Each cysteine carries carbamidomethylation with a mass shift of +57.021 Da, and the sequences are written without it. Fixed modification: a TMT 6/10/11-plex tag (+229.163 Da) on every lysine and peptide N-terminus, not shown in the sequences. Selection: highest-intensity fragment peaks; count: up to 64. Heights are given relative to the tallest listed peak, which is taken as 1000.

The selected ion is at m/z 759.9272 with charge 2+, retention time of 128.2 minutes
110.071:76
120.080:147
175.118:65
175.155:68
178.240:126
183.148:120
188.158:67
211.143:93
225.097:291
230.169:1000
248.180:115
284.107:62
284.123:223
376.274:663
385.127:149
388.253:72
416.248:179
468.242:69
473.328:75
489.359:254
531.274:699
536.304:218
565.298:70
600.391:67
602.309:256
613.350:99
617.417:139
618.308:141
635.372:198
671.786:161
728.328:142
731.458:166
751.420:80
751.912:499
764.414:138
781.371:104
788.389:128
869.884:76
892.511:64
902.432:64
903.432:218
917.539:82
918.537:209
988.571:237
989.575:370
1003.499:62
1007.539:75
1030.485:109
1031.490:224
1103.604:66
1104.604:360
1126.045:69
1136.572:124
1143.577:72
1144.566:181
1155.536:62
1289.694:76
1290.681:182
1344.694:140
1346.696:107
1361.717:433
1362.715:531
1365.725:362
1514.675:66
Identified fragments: 376.274: y1; 489.359: y2; 617.417: y3; 731.458: y4; 917.539: y5; 988.571: y6; 1103.604: y7; 416.248: b1; 531.274: b2; 602.309: b3; 788.389: b4; 902.432: b5; 1030.485: b6; 1143.577: b7; 600.391: y3-NH3; 388.253: a1; 751.420: prec-NH3 2+; 230.169: whole tag
Candidates, best first:
1. WDAWNQLK, 0.99
Modifications: only the fixed ones
Elemental formula: C66[13C]8H109N15[15N]2O17
Calculated monoisotopic mass: 1517.8396 Da
Precursor mass error: +0.1 ppm
Precursor neutral mass: 1517.840 Da

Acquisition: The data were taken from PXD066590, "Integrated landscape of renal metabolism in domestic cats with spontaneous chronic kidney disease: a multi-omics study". Taxon: Felis catus. The sample: material: kidney cortex. Cleavage enzyme: trypsin. Recorded on Orbitrap Fusion Lumos.